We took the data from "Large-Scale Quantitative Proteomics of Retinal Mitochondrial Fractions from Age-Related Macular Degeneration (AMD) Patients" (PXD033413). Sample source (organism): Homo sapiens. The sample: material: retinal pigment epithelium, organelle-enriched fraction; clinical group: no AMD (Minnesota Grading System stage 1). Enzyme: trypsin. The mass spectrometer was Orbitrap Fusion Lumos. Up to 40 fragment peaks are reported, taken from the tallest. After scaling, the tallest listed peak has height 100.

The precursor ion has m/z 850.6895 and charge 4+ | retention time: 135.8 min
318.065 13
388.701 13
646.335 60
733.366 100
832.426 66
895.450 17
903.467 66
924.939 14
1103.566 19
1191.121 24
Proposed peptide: LKPPFPADVGVFGC(+57.02)PTTVANVETVAVSPTIC(+57.02)R
Match confidence: tentative, 60%
Fragment annotation:
646.34	y5+
733.37	y6+
832.43	y7+
903.47	y8+
1103.57	y10+